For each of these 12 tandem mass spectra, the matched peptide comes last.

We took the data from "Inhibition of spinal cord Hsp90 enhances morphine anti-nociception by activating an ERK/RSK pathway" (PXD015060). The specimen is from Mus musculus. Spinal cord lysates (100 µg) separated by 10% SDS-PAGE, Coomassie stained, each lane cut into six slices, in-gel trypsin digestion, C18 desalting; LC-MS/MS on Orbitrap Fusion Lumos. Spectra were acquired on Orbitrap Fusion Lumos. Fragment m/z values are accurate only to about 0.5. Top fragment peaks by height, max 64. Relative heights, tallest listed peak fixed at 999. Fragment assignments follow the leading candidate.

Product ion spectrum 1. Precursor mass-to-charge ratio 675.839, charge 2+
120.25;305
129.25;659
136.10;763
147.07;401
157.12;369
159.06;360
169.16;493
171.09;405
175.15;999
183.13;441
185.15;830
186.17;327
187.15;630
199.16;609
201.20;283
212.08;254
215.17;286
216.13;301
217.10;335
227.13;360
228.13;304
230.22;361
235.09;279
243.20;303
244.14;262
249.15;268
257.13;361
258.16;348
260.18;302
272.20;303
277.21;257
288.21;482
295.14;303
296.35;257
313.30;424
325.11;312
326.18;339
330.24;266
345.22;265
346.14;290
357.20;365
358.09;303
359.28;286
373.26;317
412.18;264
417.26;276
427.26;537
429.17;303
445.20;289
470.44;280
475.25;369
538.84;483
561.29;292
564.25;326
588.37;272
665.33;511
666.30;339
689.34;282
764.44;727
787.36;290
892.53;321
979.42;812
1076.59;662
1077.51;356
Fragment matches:
* 157.12 = y1-H2O+
* 175.15 = y1+
* 257.13 = b2-H2O+
* 288.21 = y2+
* 417.26 = y3+
* 538.84 = y9++
* 564.25 = y4+
* 665.33 = y5+
* 764.44 = y6+
* 787.36 = b7+
* 892.53 = y7+
* 979.42 = y8+
* 1076.59 = y9+
* 1077.51 = y9+ 13C
Peptide candidates: {"(ac)-MTPSQVTFEIR": 0.99}
Order taken from the database: M1-T2

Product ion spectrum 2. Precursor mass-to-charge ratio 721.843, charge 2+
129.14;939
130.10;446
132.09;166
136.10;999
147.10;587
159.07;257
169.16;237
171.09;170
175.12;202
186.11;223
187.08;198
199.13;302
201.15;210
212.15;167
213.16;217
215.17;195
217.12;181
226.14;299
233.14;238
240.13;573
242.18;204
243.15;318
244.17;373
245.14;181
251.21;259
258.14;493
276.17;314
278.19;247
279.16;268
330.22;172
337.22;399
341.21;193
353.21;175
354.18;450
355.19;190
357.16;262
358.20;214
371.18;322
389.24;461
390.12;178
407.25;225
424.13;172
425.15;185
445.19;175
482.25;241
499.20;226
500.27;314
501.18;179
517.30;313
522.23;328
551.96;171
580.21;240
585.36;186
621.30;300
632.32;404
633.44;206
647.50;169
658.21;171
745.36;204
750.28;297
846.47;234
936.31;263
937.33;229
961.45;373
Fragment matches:
* 129.14 = y1-H2O+
* 147.10 = y1+
* 212.15 = a2+
* 240.13 = b2+
* 276.17 = y2+
* 354.18 = b3+
* 389.24 = y3+
* 482.25 = b4+
* 500.27 = y4-NH3+
* 517.30 = y4+
* 580.21 = b5-NH3+
* 632.32 = y5+
* 633.44 = y5+ 13C
* 745.36 = y6+
* 846.47 = y7+
* 961.45 = y8+
Peptide candidates: {"(-nh3)-QQNQDTLDQLEK": 0.99}
Order taken from the database: Q1-Q2

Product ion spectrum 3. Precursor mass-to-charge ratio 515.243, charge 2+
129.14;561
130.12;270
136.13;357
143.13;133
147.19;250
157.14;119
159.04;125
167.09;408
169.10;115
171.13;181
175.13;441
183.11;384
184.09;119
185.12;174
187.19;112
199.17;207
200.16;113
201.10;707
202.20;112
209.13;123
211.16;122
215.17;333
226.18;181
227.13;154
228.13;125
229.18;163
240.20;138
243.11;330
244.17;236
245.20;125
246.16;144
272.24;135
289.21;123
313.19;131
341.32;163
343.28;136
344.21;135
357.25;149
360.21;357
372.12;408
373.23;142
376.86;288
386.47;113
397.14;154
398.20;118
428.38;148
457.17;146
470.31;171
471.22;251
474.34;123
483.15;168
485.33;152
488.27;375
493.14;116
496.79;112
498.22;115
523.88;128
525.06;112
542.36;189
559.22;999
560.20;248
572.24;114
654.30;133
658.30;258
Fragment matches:
* 157.14 = y1-H2O+
* 175.13 = y1+
* 215.17 = a2+
* 243.11 = b2+
* 289.21 = y2+
* 360.21 = y3+
* 372.12 = b3+
* 373.23 = b3+ 13C
* 471.22 = b4+
* 488.27 = y4+
* 559.22 = y5+
* 560.20 = y5+ 13C
* 658.30 = y6+
Peptide candidates: {"(-nh3)-QMEVAQANR": 0.99}
Order taken from the database: Q1-M2

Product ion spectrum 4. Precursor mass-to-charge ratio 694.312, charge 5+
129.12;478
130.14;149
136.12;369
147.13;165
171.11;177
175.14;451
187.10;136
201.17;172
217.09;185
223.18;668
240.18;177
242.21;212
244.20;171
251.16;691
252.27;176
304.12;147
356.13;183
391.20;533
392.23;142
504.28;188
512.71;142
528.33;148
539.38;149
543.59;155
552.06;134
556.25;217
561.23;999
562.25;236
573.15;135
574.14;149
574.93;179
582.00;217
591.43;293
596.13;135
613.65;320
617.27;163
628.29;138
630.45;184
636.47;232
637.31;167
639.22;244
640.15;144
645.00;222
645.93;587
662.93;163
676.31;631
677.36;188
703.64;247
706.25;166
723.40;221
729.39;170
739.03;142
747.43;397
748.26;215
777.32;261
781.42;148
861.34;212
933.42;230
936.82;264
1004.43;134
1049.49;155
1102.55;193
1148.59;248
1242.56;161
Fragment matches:
* 136.12 = Y immonium
* 175.14 = y1+
* 223.18 = a2+
* 251.16 = b2+
* 304.12 = y2+
* 391.20 = y3+
* 392.23 = y3+ 13C
* 504.28 = y4+
* 539.38 = b9++
* 561.23 = y5+
* 562.25 = y5+ 13C
* 574.93 = b10++
* 676.31 = y6+
* 677.36 = y6+ 13C
* 703.64 = b12++
* 723.40 = b6+
* 729.39 = y7-H2O+
* 747.43 = y7+
* 748.26 = y7+ 13C
* 1148.59 = b10+
Peptide candidates: {"HLTQQDTRPAEQSLDM(ox)DDKDYSEADGLSER with an M+1 precursor": 0.99}
Order taken from the database: H1-L2, T3-D6, T7-P9, E11-Q12, S13-E23

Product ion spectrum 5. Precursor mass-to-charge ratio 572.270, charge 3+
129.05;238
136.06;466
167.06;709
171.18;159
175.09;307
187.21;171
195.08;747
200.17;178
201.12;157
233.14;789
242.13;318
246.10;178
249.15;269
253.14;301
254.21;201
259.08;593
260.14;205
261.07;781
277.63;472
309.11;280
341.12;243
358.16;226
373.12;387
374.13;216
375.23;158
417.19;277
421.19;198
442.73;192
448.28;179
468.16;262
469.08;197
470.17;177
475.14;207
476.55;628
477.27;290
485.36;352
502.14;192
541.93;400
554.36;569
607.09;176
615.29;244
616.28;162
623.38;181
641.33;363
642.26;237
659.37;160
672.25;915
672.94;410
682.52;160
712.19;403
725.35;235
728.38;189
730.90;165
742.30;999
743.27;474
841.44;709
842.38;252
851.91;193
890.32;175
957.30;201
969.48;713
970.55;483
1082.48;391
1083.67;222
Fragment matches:
* 136.06 = Y immonium
* 175.09 = y1+
* 187.21 = b3++
* 259.08 = b2+
* 277.63 = y4++
* 373.12 = b3+
* 417.19 = y3+
* 421.19 = y7++
* 448.28 = y11+++
* 485.36 = y8++
* 541.93 = y9++
* 554.36 = y4+
* 623.38 = y10++ or y5-H2O+
* 641.33 = y5+
* 672.25 = y11++
* 725.35 = y6-NH3+
* 742.30 = y6+
* 743.27 = y6+ 13C
* 841.44 = y7+
* 842.38 = y7+ 13C
* 969.48 = y8+
* 970.55 = y8+ 13C
* 1082.48 = y9+
* 1083.67 = y9+ 13C
Peptide candidates: {"(-nh3)-QM(ox)NPYIQVTSHQNR": 0.99}
Order taken from the database: Q1-M2, P4-Y5, Q12-N13

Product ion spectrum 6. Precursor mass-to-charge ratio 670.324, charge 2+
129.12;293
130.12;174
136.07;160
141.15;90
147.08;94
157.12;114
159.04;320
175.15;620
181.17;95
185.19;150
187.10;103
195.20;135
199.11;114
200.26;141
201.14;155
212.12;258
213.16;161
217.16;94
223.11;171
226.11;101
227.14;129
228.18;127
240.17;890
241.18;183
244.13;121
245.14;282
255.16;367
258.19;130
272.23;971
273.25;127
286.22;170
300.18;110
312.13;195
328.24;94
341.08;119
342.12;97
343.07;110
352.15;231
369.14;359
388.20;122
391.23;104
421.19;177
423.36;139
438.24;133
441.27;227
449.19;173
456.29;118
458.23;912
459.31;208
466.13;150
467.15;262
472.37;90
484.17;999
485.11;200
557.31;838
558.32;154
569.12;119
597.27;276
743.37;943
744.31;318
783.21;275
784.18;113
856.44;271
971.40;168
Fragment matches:
* 157.12 = y1-H2O+
* 159.04 = W immonium
* 175.15 = y1+
* 212.12 = a2+
* 223.11 = b2-NH3+
* 240.17 = b2+
* 255.16 = y2-NH3+
* 272.23 = y2+
* 341.08 = a3+
* 352.15 = b3-NH3+
* 369.14 = b3+
* 441.27 = y3-NH3+
* 458.23 = y3+
* 459.31 = y3+ 13C
* 466.13 = b4-H2O+
* 467.15 = b4-NH3+
* 484.17 = b4+
* 485.11 = b4+ 13C
* 557.31 = y4+
* 558.32 = y4+ 13C
* 597.27 = b5+
* 743.37 = y5+
* 744.31 = y5+ 13C
* 856.44 = y6+
* 971.40 = y7+
Peptide candidates: {"(-h2o)-EQEDLWVWPR": 0.99}
Order taken from the database: E1-Q2

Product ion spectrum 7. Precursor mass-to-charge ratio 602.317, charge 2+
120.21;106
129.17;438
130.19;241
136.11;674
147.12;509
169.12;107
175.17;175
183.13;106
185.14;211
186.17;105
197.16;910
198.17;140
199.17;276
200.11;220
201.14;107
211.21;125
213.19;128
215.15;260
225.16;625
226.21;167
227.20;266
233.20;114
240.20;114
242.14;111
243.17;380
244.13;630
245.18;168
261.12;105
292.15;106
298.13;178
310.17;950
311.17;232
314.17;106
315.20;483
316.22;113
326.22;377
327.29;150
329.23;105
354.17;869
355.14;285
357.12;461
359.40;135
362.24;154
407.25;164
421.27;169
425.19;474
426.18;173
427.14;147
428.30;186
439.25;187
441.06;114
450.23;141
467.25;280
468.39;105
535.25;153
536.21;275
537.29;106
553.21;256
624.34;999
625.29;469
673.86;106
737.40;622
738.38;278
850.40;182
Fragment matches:
* 129.17 = y1-H2O+
* 136.11 = Y immonium
* 147.12 = y1+
* 197.16 = a2+
* 225.16 = b2+
* 292.15 = y2-H2O+
* 310.17 = y2+
* 326.22 = a3+
* 354.17 = b3+
* 355.14 = b3+ 13C
* 407.25 = y3-H2O+
* 425.19 = y3+
* 426.18 = y3+ 13C
* 439.25 = a4+
* 450.23 = b4-NH3+
* 467.25 = b4+
* 468.39 = b4+ 13C
* 535.25 = y4-H2O+
* 536.21 = y4-NH3+
* 537.29 = y4-NH3+ 13C
* 553.21 = y4+
* 624.34 = y5+
* 625.29 = y5+ 13C
* 737.40 = y6+
* 738.38 = y6+ 13C
* 850.40 = y7+
Peptide candidates: {"(-nh3)-QLELLAQDYK": 0.99}
Order taken from the database: Q1-L2

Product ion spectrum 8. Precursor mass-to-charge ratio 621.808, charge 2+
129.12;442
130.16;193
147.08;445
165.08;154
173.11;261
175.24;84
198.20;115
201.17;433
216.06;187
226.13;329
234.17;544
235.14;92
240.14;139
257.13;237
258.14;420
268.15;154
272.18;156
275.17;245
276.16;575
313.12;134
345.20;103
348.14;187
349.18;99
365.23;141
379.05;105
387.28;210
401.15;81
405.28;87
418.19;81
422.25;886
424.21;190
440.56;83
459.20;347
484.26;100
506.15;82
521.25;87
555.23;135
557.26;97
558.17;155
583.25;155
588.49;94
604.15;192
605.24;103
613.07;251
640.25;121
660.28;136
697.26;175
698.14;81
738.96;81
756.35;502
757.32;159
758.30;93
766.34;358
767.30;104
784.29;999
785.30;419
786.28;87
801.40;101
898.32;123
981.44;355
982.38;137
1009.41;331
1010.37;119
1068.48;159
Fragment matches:
* 129.12 = y1-H2O+
* 147.08 = y1+
* 216.06 = y2-H2O+
* 234.17 = y2+
* 240.14 = a2+
* 268.15 = b2+
* 379.05 = b3-H2O+
* 459.20 = y4+
* 484.26 = b4+
* 555.23 = a5+
* 583.25 = b5+
* 640.25 = b6+
* 660.28 = y7+
* 697.26 = b7+
* 698.14 = b7+ 13C
* 766.34 = b8-H2O+
* 784.29 = b8+
* 785.30 = b8+ 13C
* 1009.41 = b10+
* 1010.37 = b10+ 13C
* 1068.48 = a11+
Peptide candidates: {"(pyro)-QRESVGGSPQSK": 0.99}
Order taken from the database: Q1-R2, E3-S4, P9-Q10

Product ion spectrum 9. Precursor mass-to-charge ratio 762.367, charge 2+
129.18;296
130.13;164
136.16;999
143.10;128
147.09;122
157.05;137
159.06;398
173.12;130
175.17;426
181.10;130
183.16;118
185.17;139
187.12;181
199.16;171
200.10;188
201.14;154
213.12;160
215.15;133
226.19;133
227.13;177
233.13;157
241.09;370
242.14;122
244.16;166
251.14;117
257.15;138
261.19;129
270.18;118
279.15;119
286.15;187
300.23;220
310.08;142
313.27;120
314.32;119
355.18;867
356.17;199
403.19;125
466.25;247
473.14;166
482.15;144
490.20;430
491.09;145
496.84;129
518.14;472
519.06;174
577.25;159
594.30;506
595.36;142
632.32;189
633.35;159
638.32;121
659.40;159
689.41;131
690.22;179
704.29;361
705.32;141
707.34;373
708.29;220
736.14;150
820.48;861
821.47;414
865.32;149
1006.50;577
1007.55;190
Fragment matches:
* 136.16 = Y immonium
* 157.05 = y1-H2O+
* 159.06 = W immonium
* 175.17 = y1+
* 213.12 = a2+
* 241.09 = b2+
* 286.15 = y2-NH3+
* 355.18 = b3+
* 356.17 = b3+ 13C
* 466.25 = y3+
* 490.20 = a4+
* 518.14 = b4+
* 519.06 = b4+ 13C
* 577.25 = y4-NH3+
* 594.30 = y4+
* 595.36 = y4+ 13C
* 704.29 = b5+
* 705.32 = b5+ 13C
* 707.34 = y5+
* 708.29 = y5+ 13C
* 820.48 = y6+
* 821.47 = y6+ 13C
* 1006.50 = y7+
* 1007.55 = y7+ 13C
Peptide candidates: {"(pyro)-QENYWLIQYQR": 0.99}
Order taken from the database: Q1-E2, Y9-Q10

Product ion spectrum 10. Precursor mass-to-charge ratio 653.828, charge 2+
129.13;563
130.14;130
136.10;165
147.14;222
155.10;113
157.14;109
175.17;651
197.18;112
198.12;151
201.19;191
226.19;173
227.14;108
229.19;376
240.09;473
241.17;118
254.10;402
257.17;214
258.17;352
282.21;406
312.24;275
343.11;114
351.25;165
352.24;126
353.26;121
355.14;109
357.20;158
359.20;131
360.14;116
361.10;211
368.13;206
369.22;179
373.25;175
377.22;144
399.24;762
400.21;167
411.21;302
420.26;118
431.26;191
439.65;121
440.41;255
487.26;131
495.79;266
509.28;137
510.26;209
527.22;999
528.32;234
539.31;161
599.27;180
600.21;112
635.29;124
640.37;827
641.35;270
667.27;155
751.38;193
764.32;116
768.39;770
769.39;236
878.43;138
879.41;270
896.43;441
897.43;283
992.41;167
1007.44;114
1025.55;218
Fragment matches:
* 155.10 = a2+
* 157.14 = y1-H2O+
* 175.17 = y1+
* 254.10 = a3+
* 282.21 = b3+
* 312.24 = y2+
* 399.24 = y3+
* 400.21 = y3+ 13C
* 411.21 = b4+
* 509.28 = y4-H2O+
* 510.26 = y4-NH3+
* 527.22 = y4+
* 528.32 = y4+ 13C
* 539.31 = b5+
* 640.37 = y5+
* 641.35 = y5+ 13C
* 667.27 = b6+
* 751.38 = y6-NH3+
* 768.39 = y6+
* 769.39 = y6+ 13C
* 878.43 = y7-H2O+
* 896.43 = y7+
* 897.43 = y7+ 13C
* 1025.55 = y8+
Peptide candidates: {"(-nh3)-QAVEQQIQSHR": 0.99}
Order taken from the database: Q1-V3

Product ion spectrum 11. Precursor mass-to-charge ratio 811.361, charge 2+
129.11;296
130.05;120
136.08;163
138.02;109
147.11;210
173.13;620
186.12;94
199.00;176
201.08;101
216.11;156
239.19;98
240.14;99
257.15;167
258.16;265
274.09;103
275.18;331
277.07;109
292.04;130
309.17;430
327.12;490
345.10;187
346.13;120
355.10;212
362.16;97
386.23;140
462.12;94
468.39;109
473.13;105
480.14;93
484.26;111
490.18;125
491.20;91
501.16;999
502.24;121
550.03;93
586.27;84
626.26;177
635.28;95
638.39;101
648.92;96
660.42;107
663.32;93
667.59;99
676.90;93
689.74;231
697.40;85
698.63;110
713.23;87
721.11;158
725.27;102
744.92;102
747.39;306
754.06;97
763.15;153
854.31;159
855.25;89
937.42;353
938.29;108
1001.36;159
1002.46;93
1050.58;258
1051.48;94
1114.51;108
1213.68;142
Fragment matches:
* 136.08 = Y immonium
* 147.11 = y1+
* 199.00 = b2-H2O+
* 257.15 = y2-H2O+
* 275.18 = y2+
* 327.12 = b3-H2O+
* 345.10 = b3+
* 480.14 = a4+
* 490.18 = b4-H2O+
* 501.16 = y4+
* 502.24 = y4+ 13C
* 638.39 = y5+
* 725.27 = y6+
* 854.31 = y7+
* 855.25 = y7+ 13C
* 1001.36 = y8+
* 1002.46 = y8+ 13C
* 1114.51 = y9+
Peptide candidates: {"ESQYLM(ox)ESHPEQK": 0.99}
Order taken from the database: E1-Q3, P10-E11

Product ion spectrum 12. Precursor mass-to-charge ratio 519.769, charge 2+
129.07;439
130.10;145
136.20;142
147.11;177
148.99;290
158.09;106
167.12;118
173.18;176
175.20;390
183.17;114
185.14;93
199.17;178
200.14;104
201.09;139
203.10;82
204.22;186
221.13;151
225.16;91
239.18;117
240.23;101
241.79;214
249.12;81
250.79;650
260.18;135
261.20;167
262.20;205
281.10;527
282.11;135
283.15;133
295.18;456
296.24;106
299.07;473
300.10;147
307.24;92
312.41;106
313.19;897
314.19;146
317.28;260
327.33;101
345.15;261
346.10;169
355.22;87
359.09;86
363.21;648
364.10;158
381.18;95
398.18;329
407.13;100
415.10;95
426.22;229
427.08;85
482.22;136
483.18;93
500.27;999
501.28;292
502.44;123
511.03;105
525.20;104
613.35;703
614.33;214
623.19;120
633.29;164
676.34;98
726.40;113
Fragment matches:
* 158.09 = y1-NH3+
* 175.20 = y1+
* 199.17 = b2+
* 250.79 = y4++
* 262.20 = y2+
* 295.18 = b3-H2O+
* 307.24 = y5++
* 313.19 = b3+
* 363.21 = y3+
* 364.10 = y3+ 13C
* 426.22 = b4+
* 427.08 = b4+ 13C
* 500.27 = y4+
* 501.28 = y4+ 13C
* 511.03 = prec-H2O++
* 613.35 = y5+
* 614.33 = y5+ 13C
* 676.34 = b6+
* 726.40 = y6+
Peptide candidates: {"(pyro)-QSNLLHTSR": 0.99}
Order taken from the database: Q1-S2